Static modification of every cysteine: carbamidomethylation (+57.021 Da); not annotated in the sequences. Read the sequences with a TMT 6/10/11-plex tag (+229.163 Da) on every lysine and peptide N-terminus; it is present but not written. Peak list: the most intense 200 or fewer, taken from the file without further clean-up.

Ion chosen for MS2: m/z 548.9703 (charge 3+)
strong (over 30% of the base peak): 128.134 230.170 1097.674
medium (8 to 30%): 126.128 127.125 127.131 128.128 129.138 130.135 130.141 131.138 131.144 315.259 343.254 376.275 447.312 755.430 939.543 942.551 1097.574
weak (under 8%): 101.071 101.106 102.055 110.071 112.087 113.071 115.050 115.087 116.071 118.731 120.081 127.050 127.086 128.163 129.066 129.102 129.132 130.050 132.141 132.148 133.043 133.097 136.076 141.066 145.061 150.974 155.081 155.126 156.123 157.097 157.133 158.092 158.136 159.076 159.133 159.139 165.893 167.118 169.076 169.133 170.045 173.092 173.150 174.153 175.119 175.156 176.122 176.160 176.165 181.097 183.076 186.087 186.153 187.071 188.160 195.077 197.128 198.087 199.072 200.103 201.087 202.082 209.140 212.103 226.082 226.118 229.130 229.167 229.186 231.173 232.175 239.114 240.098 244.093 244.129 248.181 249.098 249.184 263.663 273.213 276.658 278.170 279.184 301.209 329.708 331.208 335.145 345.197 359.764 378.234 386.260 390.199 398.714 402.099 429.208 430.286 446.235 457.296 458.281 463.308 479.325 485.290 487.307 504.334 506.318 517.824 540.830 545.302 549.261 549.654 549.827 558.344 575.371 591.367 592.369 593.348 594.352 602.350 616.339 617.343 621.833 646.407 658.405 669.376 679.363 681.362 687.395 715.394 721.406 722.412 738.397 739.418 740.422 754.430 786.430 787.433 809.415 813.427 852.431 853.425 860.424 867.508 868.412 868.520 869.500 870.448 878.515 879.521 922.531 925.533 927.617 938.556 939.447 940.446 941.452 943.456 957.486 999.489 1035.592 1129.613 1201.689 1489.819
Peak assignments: 101.071 -> immonium Q; 102.055 -> immonium E; 126.128 -> reporter ion; 127.125 -> reporter ion; 127.131 -> reporter ion; 128.128 -> reporter ion; 128.134 -> reporter ion; 129.132 -> reporter ion; 129.138 -> reporter ion; 130.135 -> reporter ion; 130.141 -> reporter ion; 131.138 -> reporter ion; 131.144 -> reporter ion; 132.141 -> reporter ion isotope; 132.148 -> reporter ion isotope; 230.170 -> whole tag; 231.173 -> whole tag isotope; 232.175 -> whole tag 2nd isotope; 345.197 -> b1; 376.275 -> y1; 430.286 -> a2; 447.312 -> y2; 458.281 -> b2; 558.344 -> y3-NH3; 575.371 -> y3; 646.407 -> y4; 669.376 -> b4; 738.397 -> b5-H2O; 813.427 -> b6; 853.425 -> b7-NH3; 870.448 -> b7; 999.489 -> b8
Candidate: DLPNSGGEAQAK, 90%
Calculated monoisotopic mass: 1643.8884 Da; Mass error: +0.4 ppm; Bonds covered: 9 of 11; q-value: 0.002; From protein: 3-hydroxyacyl-CoA dehydrogenase type-2 (HSD17B10, Q99714); Organism: Homo sapiens; Peptide ends: one end was not made by the enzyme; Order not shown by the fragments: P3-N4, S5-G6

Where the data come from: Taxonomy: Homo sapiens. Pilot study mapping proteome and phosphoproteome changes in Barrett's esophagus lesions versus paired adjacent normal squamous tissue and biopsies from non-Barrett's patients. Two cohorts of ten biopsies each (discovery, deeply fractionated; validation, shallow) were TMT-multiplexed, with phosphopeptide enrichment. Sample conditions: material: esophageal biopsy; multiplexed: Barrett's esophagus, paired adjacent normal and non-Barrett's control biopsies. For digestion, trypsin was used. The data come from Q Exactive HF-X. Fragment peaks have been charge-reduced to 1+ wherever their charge could be determined.